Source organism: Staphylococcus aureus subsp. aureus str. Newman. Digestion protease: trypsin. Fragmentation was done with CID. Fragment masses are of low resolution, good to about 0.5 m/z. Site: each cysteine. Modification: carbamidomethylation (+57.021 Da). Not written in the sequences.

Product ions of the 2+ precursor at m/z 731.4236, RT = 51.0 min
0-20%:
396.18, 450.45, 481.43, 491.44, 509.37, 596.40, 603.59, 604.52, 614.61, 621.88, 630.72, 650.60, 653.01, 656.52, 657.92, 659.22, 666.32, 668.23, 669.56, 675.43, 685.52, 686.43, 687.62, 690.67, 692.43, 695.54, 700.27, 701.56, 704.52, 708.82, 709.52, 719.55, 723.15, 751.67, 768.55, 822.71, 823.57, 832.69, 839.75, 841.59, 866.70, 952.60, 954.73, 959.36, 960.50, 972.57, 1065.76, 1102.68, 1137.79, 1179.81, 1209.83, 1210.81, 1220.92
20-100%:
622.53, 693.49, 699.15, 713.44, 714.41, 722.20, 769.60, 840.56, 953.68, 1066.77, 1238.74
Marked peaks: y6 (596.40), y7 (693.49), y8 (840.56), y9 (953.68), y10 (1066.77), y11 (1137.79), y12 (1238.74), b5 (509.37), b6 (622.53), b7 (769.60), b8 (866.70), b12 (1179.81), b5-18 (491.44), b6-18 (604.52), b7-18 (751.67), a5 (481.43), precursor-18^2 (722.20), y8+i (841.59), y9+i (954.73)
Proposed peptides: {"SK[Label:13C(6)15N(2)]TAIIFPGQGAQK[Label:13C(6)15N(2)]": "99%"}
Modified residues: a heavy SILAC label on K2 and a heavy SILAC label on K14
Chemical formula: C53[13C]12H108N14[15N]4O19
Bond coverage: 8 of 13
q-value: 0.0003
Observed mass: 1460.833 Da
Residues whose order the peaks leave open: S1-K2, G9-A12, Q13-K14